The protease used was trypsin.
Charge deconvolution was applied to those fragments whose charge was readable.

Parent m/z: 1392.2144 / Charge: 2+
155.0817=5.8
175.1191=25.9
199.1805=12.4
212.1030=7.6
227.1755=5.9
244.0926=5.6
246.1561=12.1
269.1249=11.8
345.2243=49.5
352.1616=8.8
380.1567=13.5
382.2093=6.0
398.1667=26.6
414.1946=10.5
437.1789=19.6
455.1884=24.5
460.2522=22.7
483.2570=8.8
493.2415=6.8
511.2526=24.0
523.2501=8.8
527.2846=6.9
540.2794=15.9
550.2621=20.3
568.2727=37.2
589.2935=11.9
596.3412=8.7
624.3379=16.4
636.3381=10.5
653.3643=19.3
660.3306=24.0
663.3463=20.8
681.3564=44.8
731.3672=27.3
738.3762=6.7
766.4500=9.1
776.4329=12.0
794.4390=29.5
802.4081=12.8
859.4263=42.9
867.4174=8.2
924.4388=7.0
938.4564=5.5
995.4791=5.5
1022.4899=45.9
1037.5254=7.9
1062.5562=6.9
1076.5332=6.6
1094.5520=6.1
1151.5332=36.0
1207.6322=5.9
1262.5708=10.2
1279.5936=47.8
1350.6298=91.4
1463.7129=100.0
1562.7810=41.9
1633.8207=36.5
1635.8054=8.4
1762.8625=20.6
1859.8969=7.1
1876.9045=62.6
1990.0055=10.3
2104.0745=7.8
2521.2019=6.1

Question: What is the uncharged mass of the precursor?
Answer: First m/z − 1.00728, then × 2: 2782.414 Da.

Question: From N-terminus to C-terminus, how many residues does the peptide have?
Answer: 28 residues.

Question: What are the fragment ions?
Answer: 155.0817 internal GP; 175.1191 y1; 199.1805 a2; 212.1030 internal GPG; 227.1755 b2; 244.0926 internal NE; 246.1561 y2; 269.1249 internal GPGG; 345.2243 y3; 398.1667 internal PGGGE; 460.2522 y4; 511.2526 internal PGGGEL; 589.2935 y5; 653.3643 a8; 660.3306 y6; 663.3463 b8-18; 681.3564 b8; 731.3672 y7; 766.4500 a9; 776.4329 b9-18; 794.4390 b9; 802.4081 y8; 859.4263 y9; 1022.4899 y10; 1151.5332 y11; 1262.5708 y12-17; 1279.5936 y12; 1350.6298 y13; 1463.7129 y14; 1562.7810 y15; 1633.8207 y16; 1762.8625 y17; 1876.9045 y18; 1990.0055 y19

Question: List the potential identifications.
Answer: IIGPGGGELINEAVLAQEYGAAAEDVAR
Probability: 99%
Not ruled out: none

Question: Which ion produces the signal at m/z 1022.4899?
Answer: The annotation at m/z 1022.4899 is y10, which stands for the last 10 residues (YGAAAEDVAR), charge 1+.